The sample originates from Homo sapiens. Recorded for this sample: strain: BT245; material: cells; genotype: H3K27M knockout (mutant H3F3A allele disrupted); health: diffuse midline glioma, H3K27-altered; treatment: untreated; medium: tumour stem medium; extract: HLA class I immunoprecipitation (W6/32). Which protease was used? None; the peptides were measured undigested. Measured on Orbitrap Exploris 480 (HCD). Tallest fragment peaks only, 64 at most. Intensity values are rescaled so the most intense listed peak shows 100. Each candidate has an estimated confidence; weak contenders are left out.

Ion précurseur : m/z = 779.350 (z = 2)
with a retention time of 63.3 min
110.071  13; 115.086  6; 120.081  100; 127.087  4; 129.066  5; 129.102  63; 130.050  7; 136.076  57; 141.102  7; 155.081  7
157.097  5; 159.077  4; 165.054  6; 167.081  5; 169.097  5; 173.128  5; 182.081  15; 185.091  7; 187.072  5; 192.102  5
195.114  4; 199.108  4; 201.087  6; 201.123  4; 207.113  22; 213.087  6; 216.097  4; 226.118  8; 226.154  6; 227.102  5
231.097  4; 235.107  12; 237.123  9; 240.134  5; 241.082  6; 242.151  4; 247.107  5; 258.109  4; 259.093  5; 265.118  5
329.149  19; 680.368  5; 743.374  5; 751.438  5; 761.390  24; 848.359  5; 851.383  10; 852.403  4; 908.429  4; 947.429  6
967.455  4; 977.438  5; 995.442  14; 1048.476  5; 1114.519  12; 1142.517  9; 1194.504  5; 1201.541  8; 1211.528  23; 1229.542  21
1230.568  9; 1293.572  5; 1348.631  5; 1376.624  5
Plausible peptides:
#1 YTVSREDGSFSFY 99%
Formula: C71H96N16O24 | Matched intensity: 54% | Bond coverage: 7 of 12
Ions assigned: Imm-F 120.081 | Imm-Y 136.076 | int. TV-CO 173.128 | y1 182.081 | int. TV 201.123 | int. SF-CO 207.113 | int. SF 235.107 | a2 237.123 | b2-H2O 247.107 | b2 265.118 | y2 329.149 | b7 851.383 | b9-H2O 977.438 | b9 995.442 | a10 1114.519 | b10 1142.517 | y10 1194.504 | a11 1201.541 | b11-H2O 1211.528 | b11 1229.542 | y11 1293.572